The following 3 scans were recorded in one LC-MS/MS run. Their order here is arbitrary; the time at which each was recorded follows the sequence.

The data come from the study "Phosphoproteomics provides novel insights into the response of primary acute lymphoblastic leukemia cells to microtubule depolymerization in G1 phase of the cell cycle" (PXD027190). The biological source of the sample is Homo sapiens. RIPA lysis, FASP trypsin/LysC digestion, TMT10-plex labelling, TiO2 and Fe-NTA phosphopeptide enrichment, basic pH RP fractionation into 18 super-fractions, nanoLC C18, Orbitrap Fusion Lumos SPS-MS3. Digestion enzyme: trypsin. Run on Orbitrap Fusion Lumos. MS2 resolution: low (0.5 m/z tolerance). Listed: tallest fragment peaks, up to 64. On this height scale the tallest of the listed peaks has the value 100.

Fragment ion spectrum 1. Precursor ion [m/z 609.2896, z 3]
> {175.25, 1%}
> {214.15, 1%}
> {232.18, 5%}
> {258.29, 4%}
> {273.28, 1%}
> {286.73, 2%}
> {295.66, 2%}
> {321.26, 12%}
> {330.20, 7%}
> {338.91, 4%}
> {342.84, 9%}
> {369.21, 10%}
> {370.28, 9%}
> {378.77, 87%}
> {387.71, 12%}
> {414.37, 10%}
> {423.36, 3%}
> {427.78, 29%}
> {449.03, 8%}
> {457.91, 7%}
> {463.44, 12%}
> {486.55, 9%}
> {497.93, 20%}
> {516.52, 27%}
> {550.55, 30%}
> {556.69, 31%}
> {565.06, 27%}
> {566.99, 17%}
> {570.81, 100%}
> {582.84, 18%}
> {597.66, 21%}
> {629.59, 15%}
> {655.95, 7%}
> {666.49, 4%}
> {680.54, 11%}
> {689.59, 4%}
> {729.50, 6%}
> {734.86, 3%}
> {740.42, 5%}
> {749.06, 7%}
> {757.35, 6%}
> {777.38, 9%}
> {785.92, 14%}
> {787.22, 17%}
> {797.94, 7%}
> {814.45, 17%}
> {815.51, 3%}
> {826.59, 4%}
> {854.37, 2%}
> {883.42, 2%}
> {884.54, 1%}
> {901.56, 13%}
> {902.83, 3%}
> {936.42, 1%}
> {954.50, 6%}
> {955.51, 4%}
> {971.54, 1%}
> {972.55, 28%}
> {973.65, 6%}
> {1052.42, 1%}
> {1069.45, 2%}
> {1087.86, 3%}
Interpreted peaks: 378.77 is b5-H3PO4++, 550.55 is b9-H3PO4++, 427.78 is b5++, 972.55 is y9, 516.52 is y4, 497.93 is b7-H2O++, 814.45 is y7, 629.59 is y5, 901.56 is y8, 321.26 is b4-H3PO4++, 463.44 is b6++, 680.54 is b11-H3PO4++, 369.21 is y3, 414.37 is b6-H3PO4++, 777.38 is b13-H3PO4++, 486.55 is b8-H3PO4++, 749.06 is b12-H3PO4++, 655.95 is b10++, 457.91 is b7-H3PO4++, 797.94 is b12++, 729.50 is b11++, 973.65 is y9 M+1, 757.35 is y6, 740.42 is y6-NH3, 232.18 is y2, 258.29 is b2++, 826.59 is b13++, 815.51 is y7 M+1, 854.37 is b5, 286.73 is b3++, 1069.45 is b8, 175.25 is y1, 971.54 is b8-H3PO4, 214.15 is y2-H2O
Best match: [TMT6plex]-ERGS[Phospho]DASGQLFHGR (secure)
tR = 15.5 min

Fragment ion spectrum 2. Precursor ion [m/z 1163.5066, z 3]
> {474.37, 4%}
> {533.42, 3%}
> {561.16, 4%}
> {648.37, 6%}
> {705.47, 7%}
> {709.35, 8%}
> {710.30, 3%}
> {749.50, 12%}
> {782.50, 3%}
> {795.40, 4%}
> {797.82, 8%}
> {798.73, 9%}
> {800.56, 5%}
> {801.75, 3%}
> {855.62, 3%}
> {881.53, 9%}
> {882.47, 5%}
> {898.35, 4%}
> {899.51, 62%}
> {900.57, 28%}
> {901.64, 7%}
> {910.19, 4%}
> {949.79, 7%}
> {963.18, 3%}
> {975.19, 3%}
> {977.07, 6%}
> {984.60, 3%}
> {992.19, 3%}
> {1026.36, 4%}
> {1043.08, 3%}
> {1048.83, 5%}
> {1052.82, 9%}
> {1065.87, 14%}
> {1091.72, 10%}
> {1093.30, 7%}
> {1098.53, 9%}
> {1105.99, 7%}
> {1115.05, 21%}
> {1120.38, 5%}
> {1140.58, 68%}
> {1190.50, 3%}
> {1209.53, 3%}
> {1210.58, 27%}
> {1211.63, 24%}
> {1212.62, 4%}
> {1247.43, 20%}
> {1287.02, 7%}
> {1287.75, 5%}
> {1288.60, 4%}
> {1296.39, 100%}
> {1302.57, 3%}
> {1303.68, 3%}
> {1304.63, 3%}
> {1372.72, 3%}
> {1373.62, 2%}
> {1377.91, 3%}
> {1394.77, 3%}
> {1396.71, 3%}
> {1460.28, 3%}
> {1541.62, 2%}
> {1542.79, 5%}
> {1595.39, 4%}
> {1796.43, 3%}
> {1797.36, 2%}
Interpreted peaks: 1296.39 is y23-H3PO4++, 899.51 is b6, 900.57 is b6 M+1, 1210.58 is b9, 1211.63 is b9 M+1, 1247.43 is y21++, 749.50 is y12++, 1091.72 is y18++, 881.53 is y14++ or b6-H2O, 1052.82 is b18-H3PO4++, 797.82 is y13++, 648.37 is y5, 1120.38 is y9, 800.56 is b5, 474.37 is b2, 795.40 is y6, 1302.57 is y11-H3PO4, 533.42 is y4, 801.75 is b5 M+1, 1394.77 is b11, 1541.62 is b12
Best match: [TMT6plex]-DEPQTVPDVPSFGES[Phospho]PPLS[Phospho]PIDM[Oxidation]DTQER (probable); or [TMT6plex]-DEPQTVPDVPS[Phospho]FGESPPLS[Phospho]PIDM[Oxidation]DTQER (outside chance)
These differ only in where the modification sits.
tR = 36.1 min

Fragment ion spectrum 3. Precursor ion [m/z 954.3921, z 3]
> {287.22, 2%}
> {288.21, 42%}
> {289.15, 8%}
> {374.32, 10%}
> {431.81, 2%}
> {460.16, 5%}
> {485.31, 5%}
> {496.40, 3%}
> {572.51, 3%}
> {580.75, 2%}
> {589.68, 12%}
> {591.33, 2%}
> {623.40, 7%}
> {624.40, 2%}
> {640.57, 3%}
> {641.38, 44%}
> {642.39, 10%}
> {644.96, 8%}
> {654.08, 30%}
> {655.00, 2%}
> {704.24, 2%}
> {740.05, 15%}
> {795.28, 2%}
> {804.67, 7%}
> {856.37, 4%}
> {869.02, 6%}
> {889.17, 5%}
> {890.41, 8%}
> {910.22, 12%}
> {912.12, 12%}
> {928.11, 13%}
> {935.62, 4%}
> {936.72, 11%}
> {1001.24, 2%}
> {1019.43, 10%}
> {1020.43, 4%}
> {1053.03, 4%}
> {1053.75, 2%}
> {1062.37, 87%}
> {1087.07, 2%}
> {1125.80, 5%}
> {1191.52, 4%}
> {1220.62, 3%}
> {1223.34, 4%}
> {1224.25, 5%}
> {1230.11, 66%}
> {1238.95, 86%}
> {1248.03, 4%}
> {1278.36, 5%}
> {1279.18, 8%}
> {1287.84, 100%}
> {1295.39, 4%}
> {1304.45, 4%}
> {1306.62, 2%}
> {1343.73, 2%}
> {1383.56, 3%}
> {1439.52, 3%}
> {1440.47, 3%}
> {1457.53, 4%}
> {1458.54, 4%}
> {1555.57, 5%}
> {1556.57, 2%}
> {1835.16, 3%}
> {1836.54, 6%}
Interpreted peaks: 1287.84 is y22++ or b21++, 1062.37 is y18++, 1230.11 is b20++, 641.38 is b5-H3PO4, 288.21 is y2, 654.08 is y11++, 740.05 is y13++, 589.68 is y10++, 642.39 is b5-H3PO4 M+1, 374.32 is y6++, 644.96 is y11-H2O++, 804.67 is y14++, 869.02 is y15++, 485.31 is b3, 1555.57 is b12, 1457.53 is b12-H3PO4, 1295.39 is b22-H3PO4++, 1053.03 is y18-H2O++, 1458.54 is b12-H3PO4 M+1, 496.40 is y8++, 1383.56 is b10, 572.51 is b4, 1556.57 is b12 M+1, 431.81 is y7++, 1306.62 is y11, 591.33 is y5, 287.22 is b1, 1087.07 is b18-H3PO4++
Best match: [TMT6plex]-GPTSS[Phospho]PC[Carbamidomethyl]EEEGDEGEEDRTSDLR (probable)
tR = 18.0 min